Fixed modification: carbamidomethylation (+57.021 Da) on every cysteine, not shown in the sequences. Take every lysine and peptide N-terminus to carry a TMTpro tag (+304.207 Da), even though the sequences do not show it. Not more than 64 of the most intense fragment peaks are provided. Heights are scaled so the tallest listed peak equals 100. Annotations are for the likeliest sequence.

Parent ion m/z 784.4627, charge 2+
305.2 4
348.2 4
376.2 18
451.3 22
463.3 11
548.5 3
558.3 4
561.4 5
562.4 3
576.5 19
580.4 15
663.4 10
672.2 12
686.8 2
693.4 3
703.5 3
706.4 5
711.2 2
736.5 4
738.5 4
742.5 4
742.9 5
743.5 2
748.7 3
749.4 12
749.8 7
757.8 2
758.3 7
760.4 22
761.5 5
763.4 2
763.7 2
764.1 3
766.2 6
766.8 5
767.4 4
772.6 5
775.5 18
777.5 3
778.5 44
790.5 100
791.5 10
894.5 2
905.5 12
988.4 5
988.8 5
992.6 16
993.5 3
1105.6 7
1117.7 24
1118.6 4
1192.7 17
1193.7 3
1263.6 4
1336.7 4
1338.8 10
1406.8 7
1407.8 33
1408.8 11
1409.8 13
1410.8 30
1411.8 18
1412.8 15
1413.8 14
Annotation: 790.5 -> y4; 778.5 -> b5; 1117.7 -> b8; 760.4 -> b5-H2O; 451.3 -> y1; 576.5 -> b3; 775.5 -> precursor-H2O^2+; 376.2 -> b1; 1192.7 -> y8; 992.6 -> y6; 580.4 -> y2; 905.5 -> y5; 463.3 -> b2; 663.4 -> b4; 791.5 -> y4 isotope; 1105.6 -> y7; 761.5 -> b5-H2O isotope; 988.4 -> b7; 772.6 -> y4-H2O; 1118.6 -> b8 isotope; 558.3 -> b3-H2O; 348.2 -> a1; 693.4 -> y3; 1193.7 -> y8 isotope; 993.5 -> y6 isotope; 548.5 -> a3
Best match: ASLSDPLEK (99%)
Theoretical neutral mass: 1566.9114 Da | Error: -0.4 ppm | Intensity explained: 59% | Backbone bonds with an ion: 8 of 8 | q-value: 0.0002 | From protein: Cystathionine beta-synthase (KY5_3275c, A0A291Q9Y4) | Taxon: Streptomyces formicae

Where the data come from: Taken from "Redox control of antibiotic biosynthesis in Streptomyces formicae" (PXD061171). Species: Streptomyces formicae. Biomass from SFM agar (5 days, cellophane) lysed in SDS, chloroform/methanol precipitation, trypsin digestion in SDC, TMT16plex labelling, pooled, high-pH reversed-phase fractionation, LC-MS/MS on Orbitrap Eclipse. Conditions of this sample: material: whole-cell biomass; medium: SFM agar; time: 5 days growth. The digest was prepared with trypsin. Recorded with CID fragmentation (instrument: Orbitrap Eclipse). Fragments were measured at unit resolution, so match them within 0.5 m/z.